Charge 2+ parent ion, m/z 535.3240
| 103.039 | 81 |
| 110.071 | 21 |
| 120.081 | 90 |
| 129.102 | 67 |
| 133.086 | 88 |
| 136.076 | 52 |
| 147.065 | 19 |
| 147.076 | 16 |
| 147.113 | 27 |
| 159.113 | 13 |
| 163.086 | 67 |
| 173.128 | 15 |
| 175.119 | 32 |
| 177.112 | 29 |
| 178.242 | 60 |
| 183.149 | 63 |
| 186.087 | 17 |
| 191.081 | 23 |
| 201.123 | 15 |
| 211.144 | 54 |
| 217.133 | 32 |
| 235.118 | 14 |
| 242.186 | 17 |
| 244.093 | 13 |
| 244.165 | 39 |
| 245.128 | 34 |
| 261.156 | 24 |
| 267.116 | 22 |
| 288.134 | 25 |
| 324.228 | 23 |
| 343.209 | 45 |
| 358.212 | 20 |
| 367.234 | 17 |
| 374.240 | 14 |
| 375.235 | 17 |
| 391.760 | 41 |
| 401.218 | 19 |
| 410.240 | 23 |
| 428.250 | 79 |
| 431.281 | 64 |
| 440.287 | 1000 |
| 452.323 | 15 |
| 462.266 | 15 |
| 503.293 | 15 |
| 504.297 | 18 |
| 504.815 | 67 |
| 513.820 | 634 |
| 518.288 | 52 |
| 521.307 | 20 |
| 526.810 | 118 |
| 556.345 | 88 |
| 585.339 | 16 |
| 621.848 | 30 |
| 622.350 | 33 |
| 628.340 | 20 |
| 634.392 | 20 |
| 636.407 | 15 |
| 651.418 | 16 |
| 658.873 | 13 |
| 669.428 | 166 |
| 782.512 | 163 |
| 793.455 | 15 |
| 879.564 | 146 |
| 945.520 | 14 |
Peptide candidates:
* [Carbamyl]-FPLLKPSPK: 0.85
* anything else: 0.15
Molecular formula: C52H84N12O12
Theoretical neutral mass: 1068.6332 Da
Intensity explained: 60%
Backbone bonds with an ion: 7 of 8
From protein: Isoleucine--tRNA ligase, mitochondrial (IARS2, Q9NSE4)
Protein's organism: Homo sapiens
Order not shown by the fragments: P6-S7
Annotation:
imm. F	120.081
y1-H2O	129.102
y1	147.113
a1	163.086
internal PL-CO	183.149
b1	191.081
internal PL	211.144
internal LK	242.186
y2	244.165
b2	288.134
internal PLL	324.228
y7^2+	391.760
b3	401.218
y4-H2O	410.240
y4	428.250
y8-H2O^2+	431.281
y8^2+	440.287
internal PLLK	452.323
b8^2+	462.266
precursor-NH3^2+	526.810
y5	556.345
internal PLLKPS	636.407
y6-H2O	651.418
y6	669.428
y7	782.512
y8	879.564

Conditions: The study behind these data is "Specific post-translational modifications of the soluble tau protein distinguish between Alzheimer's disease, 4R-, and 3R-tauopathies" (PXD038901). Sample: Homo sapiens. Recorded for this sample: material: post mortem brain cortex. Proteins were digested with trypsin. Spectra from Orbitrap Fusion Lumos, fragmentation method HCD.